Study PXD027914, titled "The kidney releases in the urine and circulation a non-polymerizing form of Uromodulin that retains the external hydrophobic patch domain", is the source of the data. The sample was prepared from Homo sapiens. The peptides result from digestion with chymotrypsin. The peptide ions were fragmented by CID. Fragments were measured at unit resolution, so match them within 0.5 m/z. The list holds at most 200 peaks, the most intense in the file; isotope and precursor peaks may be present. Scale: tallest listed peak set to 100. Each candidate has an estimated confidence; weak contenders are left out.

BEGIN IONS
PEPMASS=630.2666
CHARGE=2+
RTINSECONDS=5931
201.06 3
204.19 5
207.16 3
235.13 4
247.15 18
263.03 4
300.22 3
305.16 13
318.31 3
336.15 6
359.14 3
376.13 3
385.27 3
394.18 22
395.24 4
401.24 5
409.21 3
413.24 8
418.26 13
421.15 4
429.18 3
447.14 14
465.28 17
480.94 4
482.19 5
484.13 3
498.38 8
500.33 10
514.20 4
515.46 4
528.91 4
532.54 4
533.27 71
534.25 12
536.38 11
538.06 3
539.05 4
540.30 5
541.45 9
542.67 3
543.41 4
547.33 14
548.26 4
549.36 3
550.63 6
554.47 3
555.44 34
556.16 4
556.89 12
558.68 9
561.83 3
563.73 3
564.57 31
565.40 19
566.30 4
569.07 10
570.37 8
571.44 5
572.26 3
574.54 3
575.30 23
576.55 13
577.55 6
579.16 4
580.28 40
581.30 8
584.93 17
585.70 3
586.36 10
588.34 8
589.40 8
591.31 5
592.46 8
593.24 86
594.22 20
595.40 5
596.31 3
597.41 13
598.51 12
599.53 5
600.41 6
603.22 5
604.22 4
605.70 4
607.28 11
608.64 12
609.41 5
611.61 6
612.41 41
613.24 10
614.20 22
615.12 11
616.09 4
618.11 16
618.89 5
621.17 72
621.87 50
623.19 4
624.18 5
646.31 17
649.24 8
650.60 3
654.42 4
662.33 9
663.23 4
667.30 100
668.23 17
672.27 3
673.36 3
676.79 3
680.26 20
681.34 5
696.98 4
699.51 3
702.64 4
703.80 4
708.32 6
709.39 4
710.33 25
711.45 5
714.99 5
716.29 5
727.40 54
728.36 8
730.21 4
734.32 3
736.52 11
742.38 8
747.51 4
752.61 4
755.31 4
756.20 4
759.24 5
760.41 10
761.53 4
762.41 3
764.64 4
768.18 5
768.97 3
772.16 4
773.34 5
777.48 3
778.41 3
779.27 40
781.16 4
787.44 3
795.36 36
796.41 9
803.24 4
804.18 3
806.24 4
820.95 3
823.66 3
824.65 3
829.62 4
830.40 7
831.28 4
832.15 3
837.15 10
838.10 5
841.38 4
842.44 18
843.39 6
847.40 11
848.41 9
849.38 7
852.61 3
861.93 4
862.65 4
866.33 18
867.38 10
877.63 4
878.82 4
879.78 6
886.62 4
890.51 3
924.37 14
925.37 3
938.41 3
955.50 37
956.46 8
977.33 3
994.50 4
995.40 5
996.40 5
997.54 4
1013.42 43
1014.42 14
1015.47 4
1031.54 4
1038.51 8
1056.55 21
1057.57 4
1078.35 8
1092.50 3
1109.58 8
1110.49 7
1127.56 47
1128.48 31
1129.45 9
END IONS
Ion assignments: 247.15 y2 +DL, 394.18 y3 +M(ox), 580.28 y4 +W, 667.30 y5 +S, 795.36 y6 +Q, 924.37 y7 +E, 235.13 b2 +SF, 336.15 b3 +T, 465.28 b4 +E, 593.24 b5 +Q, 680.26 b6 +S, 866.33 b7 +W, 1013.42 b8 +M(ox), 649.24 y5-18, 447.14 b4-18, 575.30 b5-18, 662.33 b6-18, 995.40 b8-18, 207.16 a2, 621.17 parent-18^2+, 395.24 y3 13C, 581.30 y4 13C, 594.22 b5 13C, 668.23 y5 13C, 681.34 b6 13C, 796.41 y6 13C, 867.38 b7 13C, 925.37 y7 13C, 1014.42 b8 13C
Peptide call: SFTEQSWM(ox)DL
Reliability: 99%
Theoretical neutral mass: 1258.5176 Da
Intensity explained: 31%
Backbone bonds with an ion: 7 of 9
From protein: Sushi domain-containing protein 2 (SUSD2, Q9UGT4)
Residues: 537-546
Observed mass: 1258.519 Da